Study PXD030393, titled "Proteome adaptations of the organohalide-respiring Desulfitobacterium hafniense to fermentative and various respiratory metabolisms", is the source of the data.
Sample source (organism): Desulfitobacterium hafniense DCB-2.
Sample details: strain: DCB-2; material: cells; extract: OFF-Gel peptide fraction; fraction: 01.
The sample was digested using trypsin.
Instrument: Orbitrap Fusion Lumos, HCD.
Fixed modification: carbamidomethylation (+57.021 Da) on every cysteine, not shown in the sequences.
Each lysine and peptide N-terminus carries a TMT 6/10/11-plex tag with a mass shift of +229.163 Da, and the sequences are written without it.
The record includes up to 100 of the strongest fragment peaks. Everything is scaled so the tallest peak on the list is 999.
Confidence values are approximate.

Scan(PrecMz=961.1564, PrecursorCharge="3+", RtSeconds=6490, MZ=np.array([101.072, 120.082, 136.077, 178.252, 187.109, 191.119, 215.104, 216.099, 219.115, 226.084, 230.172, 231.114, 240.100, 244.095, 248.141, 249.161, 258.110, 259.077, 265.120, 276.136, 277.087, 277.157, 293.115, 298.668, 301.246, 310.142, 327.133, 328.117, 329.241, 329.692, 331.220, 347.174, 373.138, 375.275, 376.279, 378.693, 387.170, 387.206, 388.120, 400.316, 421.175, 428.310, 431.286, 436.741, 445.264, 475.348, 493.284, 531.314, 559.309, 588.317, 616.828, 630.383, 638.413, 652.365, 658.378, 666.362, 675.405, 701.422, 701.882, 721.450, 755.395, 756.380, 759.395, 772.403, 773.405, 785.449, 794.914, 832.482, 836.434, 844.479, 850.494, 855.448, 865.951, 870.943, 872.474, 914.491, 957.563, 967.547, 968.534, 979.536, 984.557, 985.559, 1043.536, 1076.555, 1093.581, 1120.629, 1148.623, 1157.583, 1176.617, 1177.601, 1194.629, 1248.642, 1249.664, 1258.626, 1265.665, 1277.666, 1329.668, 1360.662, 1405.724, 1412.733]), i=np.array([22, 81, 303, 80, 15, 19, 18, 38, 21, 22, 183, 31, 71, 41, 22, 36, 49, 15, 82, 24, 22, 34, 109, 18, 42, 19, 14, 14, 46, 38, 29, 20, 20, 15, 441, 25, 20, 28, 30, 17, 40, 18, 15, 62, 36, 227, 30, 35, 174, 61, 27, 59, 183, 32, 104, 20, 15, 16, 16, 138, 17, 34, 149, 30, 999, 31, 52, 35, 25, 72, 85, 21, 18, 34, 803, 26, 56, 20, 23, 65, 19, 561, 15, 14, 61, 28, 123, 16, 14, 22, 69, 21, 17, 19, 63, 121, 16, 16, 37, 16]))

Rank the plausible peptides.
TNNVDVIYEQFATNEEM[+15.9949]YVK (secure)

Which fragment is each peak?
376.279 = y1, 475.348 = y2, 638.413 = y3, 785.449 = y4, 914.491 = y5, 1043.536 = y6, 1157.583 = y7, 1258.626 = y8, 1329.668 = y9, 331.220 = b1, 445.264 = b2, 559.309 = b3, 658.378 = b4, 773.405 = b5, 872.474 = b6, 985.559 = b7, 1148.623 = b8, 1277.666 = b9, 1405.724 = b10, 721.450 = y4-CH4SO, 850.494 = y5-CH4SO, 979.536 = y6-CH4SO, 1093.581 = y7-CH4SO, 1194.629 = y8-CH4SO, 1265.665 = y9-CH4SO, 1412.733 = y10-CH4SO, 755.395 = b5-H2O, 756.380 = b5-NH3, 855.448 = b6-NH3, 967.547 = b7-H2O, 968.534 = b7-NH3, 531.314 = a3, 630.383 = a4, 844.479 = a6, 957.563 = a7, 1120.629 = a8, 1249.664 = a9, 187.109 = internal VD-CO, 191.119 = internal FA-CO, 215.104 = internal VD, 216.099 = internal TN, 219.115 = internal FA, 226.084 = internal NE-H2O, 240.100 = internal EQ-H2O, 244.095 = internal NE, 248.141 = internal QF-CO, 249.161 = internal IY-CO, 258.110 = internal EQ, 259.077 = internal EM[+15.9949]-H2O, 265.120 = internal YE-CO, 276.136 = internal QF, 277.087 = internal EM[+15.9949], 277.157 = internal IY, 293.115 = internal YE, 347.174 = internal QFA, 373.138 = internal NEE, 421.175 = internal YEQ, 101.072 = imm. Q, 120.082 = imm. F, 136.077 = imm. Y, 230.172 = intact tag